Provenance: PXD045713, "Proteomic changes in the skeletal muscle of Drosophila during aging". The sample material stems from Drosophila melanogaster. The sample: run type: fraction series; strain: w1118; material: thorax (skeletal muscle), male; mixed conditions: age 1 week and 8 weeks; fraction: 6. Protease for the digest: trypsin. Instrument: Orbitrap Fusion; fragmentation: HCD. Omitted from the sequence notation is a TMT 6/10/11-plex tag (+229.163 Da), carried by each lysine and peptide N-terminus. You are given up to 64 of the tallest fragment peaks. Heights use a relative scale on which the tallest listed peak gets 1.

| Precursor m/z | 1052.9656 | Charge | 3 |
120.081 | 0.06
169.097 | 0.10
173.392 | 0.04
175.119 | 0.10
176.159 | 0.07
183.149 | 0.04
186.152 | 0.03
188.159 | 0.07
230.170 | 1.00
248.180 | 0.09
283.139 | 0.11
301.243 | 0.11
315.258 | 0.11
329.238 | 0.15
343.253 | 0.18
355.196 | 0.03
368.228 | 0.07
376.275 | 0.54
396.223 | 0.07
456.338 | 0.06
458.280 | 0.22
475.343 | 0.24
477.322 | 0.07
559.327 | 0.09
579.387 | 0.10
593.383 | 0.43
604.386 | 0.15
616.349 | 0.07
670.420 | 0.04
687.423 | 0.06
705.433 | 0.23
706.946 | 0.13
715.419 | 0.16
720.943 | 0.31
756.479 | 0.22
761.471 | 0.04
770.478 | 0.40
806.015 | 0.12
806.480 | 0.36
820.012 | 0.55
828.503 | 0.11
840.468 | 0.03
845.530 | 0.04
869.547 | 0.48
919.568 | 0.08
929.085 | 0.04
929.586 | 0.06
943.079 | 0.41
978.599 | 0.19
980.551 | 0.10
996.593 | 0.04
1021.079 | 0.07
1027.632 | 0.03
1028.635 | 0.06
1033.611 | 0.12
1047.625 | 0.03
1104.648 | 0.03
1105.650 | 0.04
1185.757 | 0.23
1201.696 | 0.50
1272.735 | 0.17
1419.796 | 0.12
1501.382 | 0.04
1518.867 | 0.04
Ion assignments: 120.081 -> immonium F, 169.097 -> int AP, 230.170 -> whole tag, 283.139 -> int PAN, 301.243 -> a1, 329.238 -> b1, 355.196 -> int PGTV, 376.275 -> y1, 396.223 -> int PANI, 458.280 -> b2, 475.343 -> y2, 559.327 -> b3, 593.383 -> b7++, 604.386 -> y3, 616.349 -> b4, 670.420 -> b9++, 687.423 -> y4-H2O, 705.433 -> y4, 715.419 -> b5, 720.943 -> b10++, 761.471 -> b11-H2O++, 770.478 -> b11++, 806.480 -> y5, 820.012 -> b12++, 828.503 -> b6, 869.547 -> b13++, 919.568 -> y6, 943.079 -> b14++, 978.599 -> b15++, 1033.611 -> y7, 1104.648 -> y8, 1105.650 -> y8 isotope, 1185.757 -> b7, 1201.696 -> y9, 1272.735 -> y10, 1419.796 -> y11, 1518.867 -> y12
Best candidate: VETGVLKPGTVVVFAPANITTEVK, very high
Modifications: only the fixed ones | Chemical formula: C137[13C]12H249N30[15N]3O40 | Error: -0.9 ppm | Backbone bonds with an ion: 22 of 23 | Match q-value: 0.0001 | Protein: Elongation factor 1-alpha 1 (eEF1alpha1, P08736) | Residues: 267-290 | Species: Drosophila melanogaster | Observed mass: 3155.875 Da | Order not shown by the fragments: P8-G9